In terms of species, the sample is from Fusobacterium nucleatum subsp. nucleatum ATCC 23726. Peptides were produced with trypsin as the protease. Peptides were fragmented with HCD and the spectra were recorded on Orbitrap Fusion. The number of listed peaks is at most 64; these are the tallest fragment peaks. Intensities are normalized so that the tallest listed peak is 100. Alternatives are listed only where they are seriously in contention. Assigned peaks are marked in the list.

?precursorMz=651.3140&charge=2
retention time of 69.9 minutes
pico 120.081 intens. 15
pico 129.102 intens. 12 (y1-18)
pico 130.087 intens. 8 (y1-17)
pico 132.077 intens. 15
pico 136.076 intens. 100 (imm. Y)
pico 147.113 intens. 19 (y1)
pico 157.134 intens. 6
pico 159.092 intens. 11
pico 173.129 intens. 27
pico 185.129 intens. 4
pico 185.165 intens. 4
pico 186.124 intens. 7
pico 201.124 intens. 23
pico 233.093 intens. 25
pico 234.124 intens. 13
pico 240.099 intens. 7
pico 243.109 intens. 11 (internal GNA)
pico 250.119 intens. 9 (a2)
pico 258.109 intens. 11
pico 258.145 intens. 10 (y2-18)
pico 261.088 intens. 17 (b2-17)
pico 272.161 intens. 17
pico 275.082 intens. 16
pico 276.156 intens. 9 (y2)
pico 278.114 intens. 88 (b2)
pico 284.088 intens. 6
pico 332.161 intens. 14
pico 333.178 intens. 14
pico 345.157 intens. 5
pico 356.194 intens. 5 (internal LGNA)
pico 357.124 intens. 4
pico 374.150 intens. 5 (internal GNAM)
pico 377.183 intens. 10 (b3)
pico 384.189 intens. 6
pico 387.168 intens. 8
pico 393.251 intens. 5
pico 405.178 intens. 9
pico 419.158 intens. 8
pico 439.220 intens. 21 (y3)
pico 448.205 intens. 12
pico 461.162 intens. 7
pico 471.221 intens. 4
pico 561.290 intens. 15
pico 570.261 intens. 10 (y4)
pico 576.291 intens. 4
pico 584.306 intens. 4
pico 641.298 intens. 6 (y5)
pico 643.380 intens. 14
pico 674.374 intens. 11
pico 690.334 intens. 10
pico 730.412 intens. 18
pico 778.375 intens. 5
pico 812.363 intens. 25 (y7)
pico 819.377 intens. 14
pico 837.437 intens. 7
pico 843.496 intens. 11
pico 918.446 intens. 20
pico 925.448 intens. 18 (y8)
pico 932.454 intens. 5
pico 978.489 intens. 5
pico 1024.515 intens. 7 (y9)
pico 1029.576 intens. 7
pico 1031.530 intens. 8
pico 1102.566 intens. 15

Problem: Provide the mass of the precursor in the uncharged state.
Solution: Applying (m/z − 1.00728) × 2 yields 1300.613 Da.

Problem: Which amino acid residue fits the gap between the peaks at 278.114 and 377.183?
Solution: Observed 99.069, residue mass 99.068, matched to valine (V).

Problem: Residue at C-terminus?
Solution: Lysine, K.

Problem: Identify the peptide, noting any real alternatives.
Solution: YNVLGNAMYEK (very strong, 99%)

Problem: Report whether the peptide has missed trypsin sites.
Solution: No, none.

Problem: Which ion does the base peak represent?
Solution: At m/z 136.076 the ion is imm. Y, which denotes the immonium ion of tyrosine.